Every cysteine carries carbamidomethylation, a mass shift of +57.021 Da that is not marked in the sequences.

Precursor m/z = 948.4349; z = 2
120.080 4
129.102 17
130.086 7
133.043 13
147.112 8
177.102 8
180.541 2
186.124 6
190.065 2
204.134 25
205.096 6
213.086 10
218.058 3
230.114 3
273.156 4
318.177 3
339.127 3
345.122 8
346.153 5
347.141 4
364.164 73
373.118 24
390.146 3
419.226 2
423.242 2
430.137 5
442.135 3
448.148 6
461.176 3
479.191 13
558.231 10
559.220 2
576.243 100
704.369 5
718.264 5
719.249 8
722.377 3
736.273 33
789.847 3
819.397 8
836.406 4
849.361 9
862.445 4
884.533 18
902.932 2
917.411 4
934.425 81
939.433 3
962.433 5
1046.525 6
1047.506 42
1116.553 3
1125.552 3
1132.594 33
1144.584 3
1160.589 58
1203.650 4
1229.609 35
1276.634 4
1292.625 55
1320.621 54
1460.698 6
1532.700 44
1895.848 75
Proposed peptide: GFLTERDDILCPDCGK
Confidence in the match: very strong
Monoisotopic mass: 1894.8553 Da; Share of listed intensity explained: 87%; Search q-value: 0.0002; Order not fixed by the main ion series: G1-F2, E5-R6
Peak identities: 120.080 = immonium F; 129.102 = y1-18; 130.086 = y1-17; 133.043 = immonium C(cam); 147.112 = y1; 177.102 = a2; 186.124 = y2-18; 190.065 = int CG-28; 204.134 = y2; 205.096 = b2; 213.086 = int PD; 218.058 = int CG; 318.177 = b3; 346.153 = y3-18; 347.141 = y3-17; 364.164 = y3; 373.118 = int CPD; 419.226 = b4; 430.137 = int PDCG; 461.176 = y4-18; 479.191 = y4; 558.231 = y5-18; 559.220 = y5-17; 576.243 = y5; 704.369 = b6; 718.264 = y6-18; 719.249 = y6-17; 736.273 = y6; 789.847 = y13^2; 819.397 = b7; 849.361 = y7; 934.425 = b8; 939.433 = parent-18^2; 962.433 = y8; 1047.506 = b9; 1132.594 = a10; 1160.589 = b10; 1292.625 = a11; 1320.621 = b11; 1532.700 = b13; 1895.848 = parent

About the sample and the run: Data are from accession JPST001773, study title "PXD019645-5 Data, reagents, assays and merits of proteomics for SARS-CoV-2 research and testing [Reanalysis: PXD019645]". Enzymatic digestion was performed using trypsin. Spectrometer: Orbitrap Fusion Lumos.